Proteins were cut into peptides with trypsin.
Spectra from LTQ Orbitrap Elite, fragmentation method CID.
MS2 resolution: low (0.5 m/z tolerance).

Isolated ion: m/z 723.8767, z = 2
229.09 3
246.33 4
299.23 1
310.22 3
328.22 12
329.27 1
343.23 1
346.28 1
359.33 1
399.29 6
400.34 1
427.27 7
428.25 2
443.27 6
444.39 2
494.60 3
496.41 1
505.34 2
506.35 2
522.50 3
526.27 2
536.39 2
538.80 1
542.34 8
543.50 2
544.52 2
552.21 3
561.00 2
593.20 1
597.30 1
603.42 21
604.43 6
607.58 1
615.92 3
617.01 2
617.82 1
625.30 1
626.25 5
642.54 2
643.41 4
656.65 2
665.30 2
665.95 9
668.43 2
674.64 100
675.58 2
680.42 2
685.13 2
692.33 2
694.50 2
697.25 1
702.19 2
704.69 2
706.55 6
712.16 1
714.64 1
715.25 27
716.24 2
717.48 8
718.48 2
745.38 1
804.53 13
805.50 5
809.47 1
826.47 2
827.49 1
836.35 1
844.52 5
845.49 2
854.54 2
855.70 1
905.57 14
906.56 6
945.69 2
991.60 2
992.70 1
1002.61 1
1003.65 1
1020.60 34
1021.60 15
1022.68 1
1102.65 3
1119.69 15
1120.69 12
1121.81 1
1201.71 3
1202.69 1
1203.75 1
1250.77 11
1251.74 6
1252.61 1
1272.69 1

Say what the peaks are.
246.33 y2, 603.42 y5, 717.48 y6, 804.53 y7, 905.57 y8, 1020.60 y9, 1119.69 y10, 1250.77 y11, 674.64 y12^2, 328.22 b3, 427.27 b4, 542.34 b5, 643.41 b6, 844.52 b8, 1201.71 b11, 1102.65 y10-NH3, 310.22 b3-H2O, 826.47 b8-H2O, 399.29 a4, 715.25 parent-H2O^2, 428.25 b4+i, 543.50 b5+i, 604.43 y5+i, 718.48 y6+i, 805.50 y7+i, 845.49 b8+i, 906.56 y8+i, 1021.60 y9+i, 1120.69 y10+i, 1202.69 b11+i, 1251.74 y11+i

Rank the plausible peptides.
VPMVDTSNPFIAR
ID confidence: almost certain
Other possibilities: none found

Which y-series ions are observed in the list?
y2, y5, y6, y7, y8, y9, y10, y11 and y12.

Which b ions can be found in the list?
b3, b4, b5, b6, b8 and b11.